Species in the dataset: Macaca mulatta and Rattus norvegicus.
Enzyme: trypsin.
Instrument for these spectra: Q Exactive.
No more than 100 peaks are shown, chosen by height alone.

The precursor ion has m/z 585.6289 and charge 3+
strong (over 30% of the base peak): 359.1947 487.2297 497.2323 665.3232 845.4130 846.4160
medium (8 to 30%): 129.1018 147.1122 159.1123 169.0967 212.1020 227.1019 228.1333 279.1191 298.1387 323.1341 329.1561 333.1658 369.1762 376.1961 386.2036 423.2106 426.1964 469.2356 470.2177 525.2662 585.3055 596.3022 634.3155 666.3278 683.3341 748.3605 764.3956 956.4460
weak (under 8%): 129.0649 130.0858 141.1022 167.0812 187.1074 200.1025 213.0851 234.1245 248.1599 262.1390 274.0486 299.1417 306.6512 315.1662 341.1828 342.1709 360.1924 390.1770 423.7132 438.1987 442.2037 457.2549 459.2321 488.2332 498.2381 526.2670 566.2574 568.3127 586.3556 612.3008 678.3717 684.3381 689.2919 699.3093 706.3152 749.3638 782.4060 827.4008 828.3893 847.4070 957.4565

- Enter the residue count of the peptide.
  A total of 16 residues.

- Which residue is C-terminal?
  Lysine, i.e. K.

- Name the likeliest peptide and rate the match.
    APEAQVSVQPNFQPDK	0.99

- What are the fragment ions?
  845.4130,y7
665.3232,b7-H2O
359.1947,y3
846.4160,y7 M+1
497.2323,b5
487.2297,internal-QPNF
426.1964,internal-PEAQ
212.1020,internal-PN
596.3022,b6
298.1387,b3
147.1122,y1
956.4460,y8-NH3
748.3605,y6
129.1018,y1-H2O
525.2662,internal-PEAQV
683.3341,b7
423.2106,y7^2
666.3278,b7-H2O M+1
634.3155,y5
386.2036,internal-AQVS
159.1123,internal-VS-CO
169.0967,b2
228.1333,internal-QV
469.2356,y4-H2O
764.3956,b8-H2O
227.1019,internal-PE
369.1762,b4
130.0858,y1-NH3
488.2332,internal-QPNF M+1
782.4060,b8
957.4565,y8-NH3 M+1
828.3893,y7-NH3
498.2381,b5 M+1
684.3381,b7 M+1
299.1417,b3 M+1
699.3093,internal-PNFQPD
423.7132,y7^2 M+1
315.1662,internal-QVS
390.1770,internal-NFQ
187.1074,internal-VS
200.1025,internal-AQ
213.0851,internal-PD
749.3638,y6 M+1
341.1828,y3-H2O
262.1390,y2
141.1022,a2
612.3008,internal-PEAQVS
827.4008,y7-H2O
526.2670,internal-PEAQV M+1

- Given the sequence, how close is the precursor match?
  The theoretical m/z is 585.6284, which gives an error of +0.8 ppm.